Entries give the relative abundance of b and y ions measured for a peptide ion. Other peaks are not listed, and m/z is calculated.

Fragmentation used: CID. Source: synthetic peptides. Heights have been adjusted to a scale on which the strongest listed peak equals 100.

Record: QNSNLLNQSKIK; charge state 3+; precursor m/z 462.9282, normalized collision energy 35
147.113	4.6 (y1)
238.166	2.4 (y4^2)
243.109	5.2 (b2)
260.197	4.6 (y2)
302.195	5.7 (y5^2)
330.141	1.0 (b3)
359.216	65.8 (y6^2)
415.758	100.0 (y7^2)
475.324	10.3 (y4)
529.322	22.8 (y9^2)
557.268	17.7 (b5)
564.294	9.5 (b10^2)
572.838	51.0 (y10^2)
603.382	13.3 (y5)
620.836	11.5 (b11^2)
629.859	77.2 (y11^2)
670.352	3.2 (b6)
717.425	27.4 (y6)
784.395	0.4 (b7)
830.509	2.5 (y7)
912.453	0.1 (b8)
999.485	0.6 (b9)

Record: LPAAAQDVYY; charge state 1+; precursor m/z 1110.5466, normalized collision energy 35
345.145	0.4 (y2)
353.218	2.1 (b4)
424.255	7.6 (b5)
444.213	0.3 (y3)
552.314	19.2 (b6)
559.240	1.9 (y4)
667.341	45.1 (b7)
687.298	4.9 (y5)
758.336	2.9 (y6)
766.409	100.0 (b8)
829.373	3.0 (y7)
900.410	1.8 (y8)
929.473	94.1 (b9)
997.463	7.8 (y9)

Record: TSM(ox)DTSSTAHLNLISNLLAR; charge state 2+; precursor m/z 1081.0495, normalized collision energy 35
336.122	0.4 (b3)
359.240	5.7 (y3)
451.149	3.8 (b4)
472.324	6.0 (y4)
518.206	0.4 (b10^2)
552.197	3.6 (b5)
586.367	11.7 (y5)
632.380	4.7 (y11^2)
639.229	3.7 (b6)
673.399	67.1 (y6)
688.312	2.6 (b13^2)
718.423	1.9 (y13^2)
726.261	2.3 (b7)
786.483	36.0 (y7)
788.370	5.7 (b15^2)
805.455	11.7 (y15^2)
827.309	3.3 (b8)
845.391	5.6 (b16^2)
855.979	37.3 (y16^2)
898.346	5.0 (b9)
899.567	27.8 (y8)
913.492	23.1 (y17^2)
958.475	3.9 (b18^2)
1013.610	87.9 (y9)
1030.526	16.2 (y19^2)
1035.405	35.2 (b10)
1126.694	63.3 (y10)
1148.489	25.8 (b11)
1262.532	16.1 (b12)
1263.753	100.0 (y11)
1334.790	35.3 (y12)
1375.616	15.3 (b13)
1435.838	20.1 (y13)
1488.700	29.3 (b14)
1522.870	17.4 (y14)
1575.732	5.3 (b15)
1609.902	9.8 (y15)
1689.775	3.6 (b16)
1710.950	2.8 (y16)
1802.859	2.7 (b17)
1825.977	2.2 (y17)
1915.943	5.2 (b18)
1986.980	5.7 (b19)

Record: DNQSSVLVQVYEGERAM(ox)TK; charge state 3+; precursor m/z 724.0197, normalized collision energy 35
230.077	3.3 (b2)
248.160	0.7 (y2)
311.671	1.4 (y5^2)
358.136	7.9 (b3)
376.192	1.0 (y6^2)
395.196	1.2 (y3)
445.168	4.2 (b4)
466.233	1.4 (y4)
469.224	3.0 (y8^2)
532.200	3.1 (b5)
550.756	4.0 (y9^2)
600.290	6.2 (y10^2)
622.334	4.0 (y5)
631.268	6.0 (b6)
664.319	18.2 (y11^2)
713.853	17.7 (y12^2)
744.352	2.4 (b7)
751.377	1.6 (y6)
770.395	45.7 (y13^2)
808.398	5.9 (y7)
819.930	35.3 (y14^2)
843.421	1.0 (b8)
863.446	56.5 (y15^2)
888.432	1.3 (b16^2)
906.962	100.0 (y16^2)
937.441	1.2 (y8)
961.949	4.5 (b17^2)
970.991	38.0 (y17^2)
971.479	38.0 (b9)
1028.012	1.3 (y18^2)
1070.548	2.2 (b10)
1100.504	0.9 (y9)
1233.611	0.3 (b11)
1327.631	0.2 (y11)
1362.654	0.1 (b12)
1548.718	0.1 (b14)
1812.916	0.1 (y16)

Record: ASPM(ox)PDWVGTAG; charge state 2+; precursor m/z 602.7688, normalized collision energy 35
248.124	3.4 (y3)
256.129	2.0 (b3)
305.146	13.1 (y4)
403.165	33.5 (b4)
404.214	83.5 (y5)
500.217	9.6 (b5)
590.293	16.6 (y6)
615.244	7.5 (b6)
705.320	3.4 (y7)
801.324	95.9 (b7)
802.373	100.0 (y8)
900.392	33.1 (b8)
949.408	0.7 (y9)
957.413	5.0 (b9)
1046.461	0.9 (y10)
1058.461	26.0 (b10)
1129.498	0.2 (b11)
1133.493	0.3 (y11)

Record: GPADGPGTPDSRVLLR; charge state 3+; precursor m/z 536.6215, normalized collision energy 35
155.081	2.0 (b2)
175.119	0.7 (y1)
201.147	0.2 (y3^2)
226.119	5.8 (b3)
250.681	0.1 (y4^2)
288.203	0.4 (y2)
328.732	0.2 (y5^2)
341.146	16.8 (b4)
372.248	100.0 (y6^2)
398.167	8.4 (b5)
401.287	0.4 (y3)
429.761	0.6 (y7^2)
478.288	16.7 (y8^2)
495.220	0.7 (b6)
500.355	1.2 (y4)
528.812	5.2 (y9^2)
552.241	0.8 (b7)
554.755	0.4 (b12^2)
557.322	5.4 (y10^2)
605.849	41.5 (y11^2)
634.359	99.4 (y12^2)
653.289	2.4 (b8)
656.457	0.1 (y5)
660.831	0.3 (b14^2)
691.873	66.3 (y13^2)
717.373	0.6 (b15^2)
727.392	54.4 (y14^2)
743.489	0.8 (y6)
865.369	29.6 (b10)
952.401	0.1 (b11)
955.568	0.2 (y8)

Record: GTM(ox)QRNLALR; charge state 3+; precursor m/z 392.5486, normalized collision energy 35
144.605	0.1 (y2^2)
159.076	8.3 (b2)
175.119	1.7 (y1)
180.124	0.8 (y3^2)
236.666	1.3 (y4^2)
288.203	16.7 (y2)
295.639	8.9 (b5^2)
306.112	1.9 (b3)
352.661	6.2 (b6^2)
359.240	50.2 (y3)
371.738	19.9 (y6^2)
409.203	15.9 (b7^2)
434.170	1.3 (b4)
435.767	37.2 (y7^2)
444.721	4.6 (b8^2)
472.324	7.9 (y4)
501.263	7.8 (b9^2)
509.285	100.0 (y8^2)
559.809	0.6 (y9^2)
586.367	7.1 (y5)
590.271	2.0 (b5)
704.314	1.0 (b6)
817.398	0.1 (b7)
888.436	0.1 (b8)

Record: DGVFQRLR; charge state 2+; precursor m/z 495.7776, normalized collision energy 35
173.056	0.3 (b2)
175.119	2.0 (y1)
272.124	1.3 (b3)
286.685	0.4 (y4^2)
288.203	1.3 (y2)
352.180	2.1 (b6^2)
360.219	2.0 (y5^2)
408.722	0.1 (b7^2)
409.753	0.6 (y6^2)
419.193	0.2 (b4)
438.264	100.0 (y7^2)
444.304	0.4 (y3)
547.251	0.1 (b5)
572.363	0.6 (y4)
703.352	4.1 (b6)
719.431	1.3 (y5)
816.436	2.1 (b7)
818.500	0.1 (y6)
875.521	0.1 (y7)

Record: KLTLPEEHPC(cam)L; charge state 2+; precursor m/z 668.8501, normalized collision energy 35
242.186	6.1 (b2)
292.133	6.1 (y2)
328.147	0.2 (y5^2)
341.710	0.1 (b6^2)
343.234	3.2 (b3)
389.185	64.7 (y3)
441.195	1.7 (y7^2)
456.318	22.6 (b4)
474.761	3.2 (b8^2)
497.737	0.9 (y8^2)
523.287	1.6 (b9^2)
526.244	5.7 (y4)
548.261	0.7 (y9^2)
553.371	1.2 (b5)
603.303	24.2 (b10^2)
604.803	3.5 (y10^2)
655.287	9.4 (y5)
682.413	8.3 (b6)
784.329	2.3 (y6)
811.456	7.2 (b7)
881.382	95.4 (y7)
948.515	100.0 (b8)
994.466	14.4 (y8)
1045.568	2.0 (b9)
1095.514	35.6 (y9)
1205.598	0.1 (b10)
1208.598	18.4 (y10)

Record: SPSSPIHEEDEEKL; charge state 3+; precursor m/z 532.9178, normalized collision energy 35
185.092	10.5 (b2)
195.123	0.1 (y3^2)
260.197	1.6 (y2)
272.124	1.0 (b3)
317.158	0.2 (y5^2)
353.680	2.0 (b7^2)
359.156	1.3 (b4)
381.679	0.1 (y6^2)
389.239	4.9 (y3)
418.201	1.2 (b8^2)
446.201	0.5 (y7^2)
482.722	1.3 (b9^2)
514.730	13.6 (y8^2)
518.282	3.1 (y4)
540.236	1.3 (b10^2)
569.293	1.1 (b6)
571.272	1.0 (y9^2)
604.757	6.4 (b11^2)
619.799	14.1 (y10^2)
633.309	2.6 (y5)
663.315	12.7 (y11^2)
669.278	3.8 (b12^2)
706.831	100.0 (y12^2)
733.326	4.4 (b13^2)
755.357	5.6 (y13^2)
762.352	2.1 (y6)
835.394	0.2 (b8)
891.394	3.2 (y7)
964.437	0.3 (b9)
1028.453	1.7 (y8)
1079.464	0.3 (b10)
1141.537	0.4 (y9)
1208.507	0.3 (b11)
1238.590	0.2 (y10)
1337.549	0.7 (b12)
1412.654	0.1 (y12)

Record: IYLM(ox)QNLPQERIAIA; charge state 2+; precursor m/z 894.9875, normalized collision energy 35
274.176	0.1 (y3)
277.155	0.4 (b2)
387.260	0.3 (y4)
390.239	1.1 (b3)
449.261	0.1 (y8^2)
505.803	0.1 (y9^2)
537.274	1.2 (b4)
543.361	4.9 (y5)
562.825	0.1 (y10^2)
626.854	0.1 (y11^2)
665.333	1.3 (b5)
672.404	2.5 (y6)
701.861	10.8 (b11^2)
756.914	3.3 (y13^2)
758.403	15.0 (b12^2)
793.922	100.0 (b13^2)
800.462	1.2 (y7)
838.445	0.4 (y14^2)
850.464	71.7 (b14^2)
897.515	2.6 (y8)
989.512	0.5 (b8)
1010.599	4.7 (y9)
1117.571	1.2 (b9)
1124.642	3.2 (y10)
1246.614	2.8 (b10)
1252.701	2.0 (y11)
1399.736	0.9 (y12)
1402.715	1.5 (b11)
1512.820	0.3 (y13)
1515.799	1.0 (b12)
1586.836	0.9 (b13)

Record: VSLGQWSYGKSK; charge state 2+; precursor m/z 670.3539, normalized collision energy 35
187.108	0.1 (b2)
234.145	9.1 (y2)
300.192	1.5 (b3)
335.182	0.2 (y6^2)
357.213	2.6 (b4)
362.240	3.2 (y3)
419.261	15.0 (y4)
428.222	1.0 (y7^2)
485.272	5.5 (b5)
492.251	3.7 (y8^2)
520.762	26.5 (y9^2)
553.785	0.3 (b10^2)
577.304	100.0 (y10^2)
582.325	19.4 (y5)
597.301	1.2 (b11^2)
620.820	71.8 (y11^2)
758.383	2.1 (b7)
855.436	64.2 (y7)
921.446	4.5 (b8)
978.468	2.8 (b9)
983.495	15.7 (y8)
1040.516	46.1 (y9)
1106.563	9.6 (b10)
1153.600	12.4 (y10)
1193.595	8.2 (b11)
1240.632	2.4 (y11)

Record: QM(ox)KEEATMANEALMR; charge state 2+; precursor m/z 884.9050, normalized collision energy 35
276.101	0.4 (b2)
404.196	6.3 (b3)
419.243	0.3 (y3)
468.225	0.6 (y8^2)
483.207	0.2 (b8^2)
490.281	45.7 (y4)
533.239	5.6 (b4)
554.268	0.2 (y10^2)
619.323	90.9 (y5)
640.268	0.4 (b11^2)
662.281	0.3 (b5)
683.310	34.9 (y12^2)
732.329	0.9 (b13^2)
733.319	0.4 (b6)
733.366	0.4 (y6)
747.358	100.0 (y13^2)
797.849	0.2 (b14^2)
804.403	0.7 (y7)
834.366	0.6 (b7)
935.444	0.1 (y8)
965.407	0.2 (b8)
1107.529	0.2 (y10)
1150.487	0.7 (b10)
1236.571	0.1 (y11)
1279.529	22.3 (b11)
1350.566	1.6 (b12)
1365.614	4.7 (y12)
1463.651	0.1 (b13)
1594.691	1.5 (b14)

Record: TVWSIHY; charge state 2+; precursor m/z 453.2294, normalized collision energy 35
182.081	0.4 (y1)
201.123	27.2 (b2)
319.140	0.7 (y2)
353.171	5.1 (y5^2)
362.692	0.4 (b6^2)
387.203	2.8 (b3)
402.706	0.5 (y6^2)
432.224	1.2 (y3)
474.235	0.7 (b4)
519.256	5.5 (y4)
587.319	0.1 (b5)
705.336	100.0 (y5)
724.378	1.5 (b6)
804.404	0.2 (y6)